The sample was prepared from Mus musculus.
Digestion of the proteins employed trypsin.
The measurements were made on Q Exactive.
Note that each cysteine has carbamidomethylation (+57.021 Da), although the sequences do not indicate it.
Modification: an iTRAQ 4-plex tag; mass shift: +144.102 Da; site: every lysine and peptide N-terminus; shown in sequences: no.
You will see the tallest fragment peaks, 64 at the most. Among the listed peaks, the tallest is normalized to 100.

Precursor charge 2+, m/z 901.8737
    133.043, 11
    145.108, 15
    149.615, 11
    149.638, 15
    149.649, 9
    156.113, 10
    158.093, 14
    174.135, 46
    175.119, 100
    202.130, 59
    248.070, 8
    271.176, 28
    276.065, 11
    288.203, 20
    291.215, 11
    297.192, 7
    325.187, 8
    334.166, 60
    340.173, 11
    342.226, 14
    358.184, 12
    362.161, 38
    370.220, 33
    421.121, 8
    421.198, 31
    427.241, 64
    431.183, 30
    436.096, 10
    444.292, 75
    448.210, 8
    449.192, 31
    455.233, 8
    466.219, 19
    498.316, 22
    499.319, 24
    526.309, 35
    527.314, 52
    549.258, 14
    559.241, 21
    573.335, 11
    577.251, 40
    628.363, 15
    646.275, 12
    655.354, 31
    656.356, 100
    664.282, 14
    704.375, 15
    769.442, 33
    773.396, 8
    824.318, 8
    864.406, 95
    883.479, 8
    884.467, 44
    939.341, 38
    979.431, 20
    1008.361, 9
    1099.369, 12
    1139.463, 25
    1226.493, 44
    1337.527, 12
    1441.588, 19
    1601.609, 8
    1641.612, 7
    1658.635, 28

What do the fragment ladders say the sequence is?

Converting the precursor at m/z 901.8737 (2+) to neutral mass gives 1801.733 Da.

y-ion ladder, read starting at the C-terminus, from H2O plus a proton (19.018):
y1 175.119: +156.101 = R
y2 288.203: +113.084 = L/I
y? 444.292: +156.089 = a gap that could be R, or G + V
y? 573.335: +129.043 = E
y? 704.375: +131.040 = M
y? 864.406: +160.031 = C(+57.02)
y? 979.431: +115.025 = D
y? 1139.463: +160.032 = C(+57.02)
y? 1226.493: +87.030 = S
y? 1441.588: +215.095 = a gap that could be N + T, or Q + S
y? 1601.609: +160.021 = C(+57.02)
Interval from the last y ion to the full peptide (MH+): 201.13 = G with the terminal +144.10

b series read N-terminus first; origin at a proton (1.007):
b1 202.130: +201.123 = G with the terminal +144.10
b2 362.161: +160.031 = C(+57.02)
b3 449.192: +87.031 = S
b4 577.251: +128.059 = Q
b5 664.282: +87.031 = S
b6 824.318: +160.036 = C(+57.02)
b7 939.341: +115.023 = D
b8 1099.369: +160.028 = C(+57.02)

Reading, N- to C-terminus: GCSQSCDCME[gap 156.089]LR (unresolved stretches are given as masses). L is written for L/I.

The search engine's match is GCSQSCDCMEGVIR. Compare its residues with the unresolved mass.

156.089 = GV (calculated 156.090)
Total: 1801.734 Da calculated, 1801.733 Da from the precursor.

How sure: near certain
What each peak is: Imm-C(cam) 133.04; cleaved tag 145.11; y_1-NH3 158.09; a_1 174.14; y_1 175.12; b_1 202.13; CS internal 248.07; y_2-NH3 271.18; CD internal 276.07; y_2 288.20; a_2 334.17; b_2 362.16; CME internal 421.12; a_3 421.20; b_3-H2O 431.18; CDC internal 436.10; y_4 444.29; b_3 449.19; a_4 549.26; b_4-H2O 559.24; y_5 573.34; b_4 577.25; b_5-H2O 646.28; b_5 664.28; y_6 704.38; b_6 824.32; y_7 864.41; b_7 939.34; y_8 979.43; b_8 1099.37; y_9 1139.46; y_10 1226.49; y_11-NH3 1337.53; y_12 1441.59; y_13 1601.61